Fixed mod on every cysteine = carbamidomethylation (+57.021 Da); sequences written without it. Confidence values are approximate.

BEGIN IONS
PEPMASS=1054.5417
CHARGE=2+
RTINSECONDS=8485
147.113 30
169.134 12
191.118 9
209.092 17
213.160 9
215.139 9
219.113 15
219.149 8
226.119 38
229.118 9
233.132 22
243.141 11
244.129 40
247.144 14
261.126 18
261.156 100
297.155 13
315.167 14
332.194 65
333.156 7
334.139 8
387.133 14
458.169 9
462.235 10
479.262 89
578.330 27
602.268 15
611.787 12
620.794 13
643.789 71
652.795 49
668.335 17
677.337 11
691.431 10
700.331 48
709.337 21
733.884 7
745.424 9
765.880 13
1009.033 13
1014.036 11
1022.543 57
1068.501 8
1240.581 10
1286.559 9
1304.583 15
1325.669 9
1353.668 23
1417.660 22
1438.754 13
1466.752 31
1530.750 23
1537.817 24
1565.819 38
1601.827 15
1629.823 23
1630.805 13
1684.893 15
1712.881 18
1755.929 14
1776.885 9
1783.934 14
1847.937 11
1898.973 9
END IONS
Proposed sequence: M(+15.99)LNEDELRDATLLVFANK
Probability correct: 0.99
PTMs: oxidation on M1; Formula: C91H150N24O31S; Mass error: +3.3 ppm; Intensity explained: 76%; Bonds covered: 10 of 17; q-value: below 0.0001; Protein: ADP-ribosylation factor (arf-5, G5EFK4); Location: 110-127; Protein's organism: Caenorhabditis elegans; Residues the ladder does not order: M1-L2, N3-D5, E6-A10
Matched peaks: y2 261.156; y4 479.262; b11-H2O++ 643.789; y3 332.194; prec-CH4SO++ 1022.543; b11++ 652.795; b12-H2O++ 700.331; y2-NH3 244.129; b14-CH4SO 1565.819; b13-CH4SO 1466.752; y1 147.113; y5 578.330; b13 1530.750; b12-CH4SO 1353.668; b14 1629.823; b12 1417.660; a2 233.132; b12++ 709.337; b2 261.126; b15-CH4SO 1712.881; b11 1304.583; b10++ 602.268; a14 1601.827; FA internal 219.113; VF internal 247.144; b16-CH4SO 1783.934; y3-NH3 315.167; b13++ 765.880; b16 1847.937; y4-NH3 462.235; b11-CH4SO 1240.581; TL internal 215.139; y13++ 745.424; b11-H2O 1286.559; LV internal 213.160; b15 1776.885; FA-CO internal 191.118; VF-CO internal 219.149; b9-CH4SO 1068.501; FAN internal 333.156

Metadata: Organisms in this study: Caenorhabditis elegans and Homo sapiens. Proteins were digested with trypsin. Acquisition details: instrument Q Exactive HF, fragmentation HCD.